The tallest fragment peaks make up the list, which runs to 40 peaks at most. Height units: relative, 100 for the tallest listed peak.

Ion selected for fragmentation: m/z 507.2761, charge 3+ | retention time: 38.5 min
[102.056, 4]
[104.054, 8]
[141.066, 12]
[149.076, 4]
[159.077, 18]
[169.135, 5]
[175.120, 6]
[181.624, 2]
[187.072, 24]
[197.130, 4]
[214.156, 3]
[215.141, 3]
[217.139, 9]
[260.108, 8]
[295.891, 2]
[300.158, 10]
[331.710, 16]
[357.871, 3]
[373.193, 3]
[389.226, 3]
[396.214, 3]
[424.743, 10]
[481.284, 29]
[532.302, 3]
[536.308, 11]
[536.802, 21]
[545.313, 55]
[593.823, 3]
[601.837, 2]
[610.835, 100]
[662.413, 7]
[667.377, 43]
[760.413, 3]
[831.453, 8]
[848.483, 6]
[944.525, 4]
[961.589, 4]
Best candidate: GEIMQIADIFRAR [99%]
Mods: none | Mass error: +5.8 ppm | Matched intensity: 87% | Backbone bonds with an ion: 8 of 12 | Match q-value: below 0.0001 | Order not shown by the fragments: G1-E2, I9-A12
Fragment ions:
[102.056, 4] E immonium
[104.054, 8] M immonium
[141.066, 12] ?
[149.076, 4] ?
[159.077, 18] a2
[169.135, 5] ?
[175.120, 6] y1
[181.624, 2] ?
[187.072, 24] b2
[197.130, 4] ?
[214.156, 3] ?
[215.141, 3] ?
[217.139, 9] ?
[260.108, 8] int. MQ
[295.891, 2] ?
[300.158, 10] b3
[331.710, 16] y5++
[357.871, 3] ?
[373.193, 3] int. IMQ
[389.226, 3] y6++
[396.214, 3] ?
[424.743, 10] y7++
[481.284, 29] y8++
[532.302, 3] y4-NH3
[536.308, 11] y9-H2O++
[536.802, 21] y9-NH3++
[545.313, 55] y9++
[593.823, 3] ?
[601.837, 2] y10-H2O++
[610.835, 100] y10++
[662.413, 7] y5
[667.377, 43] y11++
[760.413, 3] y6-NH3
[831.453, 8] y7-NH3
[848.483, 6] y7
[944.525, 4] ?
[961.589, 4] ?

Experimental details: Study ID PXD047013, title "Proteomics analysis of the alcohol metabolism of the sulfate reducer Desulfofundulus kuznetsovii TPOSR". The material is from Desulfofundulus sp. TPOSR. Conditions of this sample: strain: TPOSR (DSM 110707); genome: GCF_011393055.1; material: cells; treatment: lactate (20 mM) as electron donor; time: mid-exponential phase. Digestion was done with trypsin. For these measurements the instrument was Orbitrap Exploris 480 and fragmentation was done by HCD.